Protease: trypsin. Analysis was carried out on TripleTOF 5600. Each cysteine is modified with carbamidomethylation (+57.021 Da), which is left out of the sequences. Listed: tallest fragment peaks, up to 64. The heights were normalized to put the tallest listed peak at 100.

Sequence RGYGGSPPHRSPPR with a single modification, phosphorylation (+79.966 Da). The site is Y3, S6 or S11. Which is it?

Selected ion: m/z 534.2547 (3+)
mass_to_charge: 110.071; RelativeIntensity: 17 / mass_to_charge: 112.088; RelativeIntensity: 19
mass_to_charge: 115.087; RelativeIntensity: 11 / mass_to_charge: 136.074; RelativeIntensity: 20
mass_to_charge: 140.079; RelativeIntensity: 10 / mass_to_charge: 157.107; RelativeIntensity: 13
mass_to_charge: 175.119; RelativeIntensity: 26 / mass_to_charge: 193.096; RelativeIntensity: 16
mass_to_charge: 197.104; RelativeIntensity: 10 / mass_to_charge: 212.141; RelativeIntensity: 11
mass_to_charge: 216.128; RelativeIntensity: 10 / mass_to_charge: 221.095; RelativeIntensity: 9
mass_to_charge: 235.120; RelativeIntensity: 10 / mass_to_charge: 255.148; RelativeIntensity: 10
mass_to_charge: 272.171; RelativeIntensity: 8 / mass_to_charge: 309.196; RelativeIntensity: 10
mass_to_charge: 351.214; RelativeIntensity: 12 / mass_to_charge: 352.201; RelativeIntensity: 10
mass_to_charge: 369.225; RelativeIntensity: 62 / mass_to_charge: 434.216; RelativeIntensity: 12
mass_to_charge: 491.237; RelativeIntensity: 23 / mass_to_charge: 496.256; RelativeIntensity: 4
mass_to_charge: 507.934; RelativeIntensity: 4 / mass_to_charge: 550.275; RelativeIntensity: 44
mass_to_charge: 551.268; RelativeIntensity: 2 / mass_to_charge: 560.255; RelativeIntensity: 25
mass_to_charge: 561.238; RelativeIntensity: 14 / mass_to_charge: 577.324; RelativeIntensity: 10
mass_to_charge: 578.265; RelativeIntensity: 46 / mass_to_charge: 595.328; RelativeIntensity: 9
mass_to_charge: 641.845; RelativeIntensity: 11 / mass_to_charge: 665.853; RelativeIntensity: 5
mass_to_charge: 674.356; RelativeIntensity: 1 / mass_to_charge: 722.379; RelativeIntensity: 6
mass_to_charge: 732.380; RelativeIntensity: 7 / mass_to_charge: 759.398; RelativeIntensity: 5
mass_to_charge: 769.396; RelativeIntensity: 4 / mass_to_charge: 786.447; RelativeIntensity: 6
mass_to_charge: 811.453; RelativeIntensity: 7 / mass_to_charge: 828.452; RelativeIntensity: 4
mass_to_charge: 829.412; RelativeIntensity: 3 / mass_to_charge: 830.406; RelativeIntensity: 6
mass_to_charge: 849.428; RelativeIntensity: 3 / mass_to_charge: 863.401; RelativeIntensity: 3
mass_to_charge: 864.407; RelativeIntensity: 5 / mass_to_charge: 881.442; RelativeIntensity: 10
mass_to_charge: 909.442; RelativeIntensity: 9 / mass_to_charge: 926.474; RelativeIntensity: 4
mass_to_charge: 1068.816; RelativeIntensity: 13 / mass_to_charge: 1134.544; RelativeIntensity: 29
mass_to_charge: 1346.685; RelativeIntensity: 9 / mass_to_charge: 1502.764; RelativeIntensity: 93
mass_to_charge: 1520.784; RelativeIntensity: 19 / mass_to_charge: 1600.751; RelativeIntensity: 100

The residue carrying it is S11: RGYGGSPPHRS[Phospho]PPR. Agreement with b6 at 578.265 and b9 at 909.442 is found for S11 but not for S6. Localization to S11 is in line with b4 at 434.216, b5 at 491.237 and b6 at 578.265; localization to Y3 is not.

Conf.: 0.98
Peaks accounted for: 110.071 -> imm(H), 112.088 -> imm(R-NH3), 136.074 -> imm(Y), 157.107 -> y1-H2O, 175.119 -> y1, 197.104 -> b2-NH3, 255.148 -> y2-NH3, 272.171 -> y2, 351.214 -> y3-H2O, 352.201 -> y3-NH3, 369.225 -> y3, 434.216 -> b4, 491.237 -> b5, 550.275 -> a6, 560.255 -> b6-H2O, 561.238 -> b6-NH3, 578.265 -> b6, 828.452 -> y7-H3PO4, 881.442 -> a9, 909.442 -> b9, 1134.544 -> b11-H3PO4, 1346.685 -> y13-H3PO4, 1600.751 -> precursor